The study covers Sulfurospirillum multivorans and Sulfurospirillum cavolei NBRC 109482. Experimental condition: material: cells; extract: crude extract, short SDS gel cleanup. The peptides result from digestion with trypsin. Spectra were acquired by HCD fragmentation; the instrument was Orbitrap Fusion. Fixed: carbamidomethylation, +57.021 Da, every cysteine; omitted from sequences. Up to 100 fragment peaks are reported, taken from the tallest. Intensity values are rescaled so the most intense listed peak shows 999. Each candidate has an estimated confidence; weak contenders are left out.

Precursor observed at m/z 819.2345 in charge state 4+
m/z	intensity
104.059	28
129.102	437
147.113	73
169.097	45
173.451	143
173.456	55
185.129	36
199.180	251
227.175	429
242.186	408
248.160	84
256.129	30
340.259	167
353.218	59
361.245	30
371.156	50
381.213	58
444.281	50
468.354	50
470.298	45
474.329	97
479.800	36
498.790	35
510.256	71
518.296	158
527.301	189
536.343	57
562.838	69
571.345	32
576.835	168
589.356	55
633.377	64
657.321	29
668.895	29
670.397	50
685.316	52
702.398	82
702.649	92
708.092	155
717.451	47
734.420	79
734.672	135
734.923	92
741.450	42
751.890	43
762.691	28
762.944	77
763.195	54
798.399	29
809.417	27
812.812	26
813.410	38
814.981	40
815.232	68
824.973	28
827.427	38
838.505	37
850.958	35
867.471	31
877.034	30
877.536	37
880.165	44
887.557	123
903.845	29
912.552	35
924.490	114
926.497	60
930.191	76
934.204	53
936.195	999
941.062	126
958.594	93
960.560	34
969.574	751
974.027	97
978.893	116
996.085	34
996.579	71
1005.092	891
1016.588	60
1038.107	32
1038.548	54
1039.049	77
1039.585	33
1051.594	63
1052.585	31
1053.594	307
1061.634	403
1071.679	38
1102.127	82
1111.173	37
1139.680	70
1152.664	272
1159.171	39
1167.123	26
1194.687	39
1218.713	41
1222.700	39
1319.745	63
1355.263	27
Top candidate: IILKPASDGTGVIAGGATRPVVELAGIKDILTK
ID confidence: 99%
Modifications: none | Calculated monoisotopic mass: 3272.9072 Da | Error: +0.5 ppm | Matched intensity: 83% | Backbone bonds with an ion: 24 of 32 | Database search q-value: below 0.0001 | Order not fixed by the main ion series: S7-D8, G9-T10, T18-E23
Ions assigned:
129.10,y1-H2O
147.11,y1
169.10,int PA
185.13,int IA
199.18,a2
227.18,b2
242.19,int LK
248.16,y2
256.13,int PAS
340.26,b3
361.25,y3
371.16,int PASD
444.28,y8++
468.35,b4
470.30,int IKDI
474.33,y4
479.80,y9++
498.79,b10++
518.30,b11-H2O++
527.30,b11++
536.34,y10++
571.35,y5-H2O
576.84,b12++
589.36,y5
633.38,b13++
668.90,b14++
670.40,y20+++
708.09,y21+++
717.45,y6
734.42,y30++++
734.67,y30++++ isotope
734.92,y30++++ 2nd isotope
762.69,y31++++
762.94,y31++++ isotope
763.20,y31++++ 2nd isotope
812.81,y25+++
814.98,precursor-NH3++++
815.23,precursor-NH3++++ isotope
838.51,b8
877.03,y16++
877.54,y16++ isotope
880.17,y27+++
887.56,y8
903.85,y28+++
912.55,y17++
934.20,b29+++
936.20,y29+++
941.06,y18++
958.59,y9
960.56,y19-H2O++
969.57,y19++
978.89,y30+++
996.09,y20-H2O++
996.58,b10
1005.09,y20++
1016.59,y31+++
1053.59,b11
1061.63,y21++
1071.68,y10
1102.13,b23++
1111.17,y22++
1139.68,y23++
1152.66,b12
1218.71,y25++
1222.70,b26++
1319.75,y27++
1355.26,y28++